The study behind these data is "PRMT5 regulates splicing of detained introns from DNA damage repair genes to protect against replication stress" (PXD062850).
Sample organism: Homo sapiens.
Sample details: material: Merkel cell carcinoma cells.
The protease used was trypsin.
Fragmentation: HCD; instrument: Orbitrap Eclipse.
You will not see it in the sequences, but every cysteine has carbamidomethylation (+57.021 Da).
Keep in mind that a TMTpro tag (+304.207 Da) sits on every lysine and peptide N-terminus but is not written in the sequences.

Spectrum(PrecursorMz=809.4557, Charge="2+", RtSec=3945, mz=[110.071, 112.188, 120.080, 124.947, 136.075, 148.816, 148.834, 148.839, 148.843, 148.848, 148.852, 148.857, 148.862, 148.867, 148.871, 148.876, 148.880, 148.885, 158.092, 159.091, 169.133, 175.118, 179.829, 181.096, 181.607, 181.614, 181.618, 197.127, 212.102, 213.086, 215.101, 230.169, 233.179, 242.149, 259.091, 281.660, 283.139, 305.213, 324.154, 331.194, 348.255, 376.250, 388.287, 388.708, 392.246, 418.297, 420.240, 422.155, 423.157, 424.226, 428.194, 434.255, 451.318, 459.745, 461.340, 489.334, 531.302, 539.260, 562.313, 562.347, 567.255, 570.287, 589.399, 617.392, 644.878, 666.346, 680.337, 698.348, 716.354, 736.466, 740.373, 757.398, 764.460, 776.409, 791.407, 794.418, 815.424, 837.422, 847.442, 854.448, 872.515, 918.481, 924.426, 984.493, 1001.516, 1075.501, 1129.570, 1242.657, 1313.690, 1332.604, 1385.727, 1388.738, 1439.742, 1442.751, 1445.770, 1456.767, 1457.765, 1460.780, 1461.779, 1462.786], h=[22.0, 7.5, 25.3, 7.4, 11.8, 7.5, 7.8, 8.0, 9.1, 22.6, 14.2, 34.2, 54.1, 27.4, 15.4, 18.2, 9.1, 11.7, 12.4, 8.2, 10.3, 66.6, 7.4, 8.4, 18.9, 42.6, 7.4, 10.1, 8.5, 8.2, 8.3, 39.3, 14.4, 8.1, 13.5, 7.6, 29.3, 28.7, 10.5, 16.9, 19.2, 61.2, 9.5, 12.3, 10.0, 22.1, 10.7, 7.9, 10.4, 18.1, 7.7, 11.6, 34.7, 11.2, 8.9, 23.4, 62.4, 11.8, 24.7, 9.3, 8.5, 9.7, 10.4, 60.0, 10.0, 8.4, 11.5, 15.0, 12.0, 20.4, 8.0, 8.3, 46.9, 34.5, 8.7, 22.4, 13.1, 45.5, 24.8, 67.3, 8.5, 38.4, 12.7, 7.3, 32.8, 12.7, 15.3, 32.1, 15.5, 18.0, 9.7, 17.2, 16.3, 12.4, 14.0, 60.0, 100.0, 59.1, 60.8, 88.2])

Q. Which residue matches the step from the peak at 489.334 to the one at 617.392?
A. Difference 128.058, in line with glutamine (Q) (residue mass 128.059).

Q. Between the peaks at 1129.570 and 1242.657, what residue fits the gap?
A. The observed gap, 113.087, agrees with the residue mass of leucine or isoleucine (L/I), 113.084.

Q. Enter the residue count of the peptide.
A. 11 residues in total.

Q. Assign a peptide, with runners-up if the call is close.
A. ALQFPPEGWLR
Match probability: 99%

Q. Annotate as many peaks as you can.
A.
* 120.080 = F immonium
* 158.092 = y1-NH3
* 159.091 = W immonium
* 175.118 = y1
* 305.213 = intact tag
* 324.154 = int(PPE)
* 348.255 = a1
* 376.250 = b1
* 461.340 = a2
* 489.334 = b2
* 531.302 = y4
* 567.255 = int(PPEGW)
* 589.399 = a3
* 617.392 = b3
* 680.337 = int(PPEGWL)
* 736.466 = a4
* 740.373 = y6-NH3
* 757.398 = y6
* 764.460 = b4
* 837.422 = y7-NH3
* 854.448 = y7
* 984.493 = y8-NH3
* 1001.516 = y8
* 1129.570 = y9
* 1242.657 = y10
* 1313.690 = b9-NH3

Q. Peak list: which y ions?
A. y1, y4, y6, y7, y8, y9 and y10.

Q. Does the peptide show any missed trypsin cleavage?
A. The peptide contains none.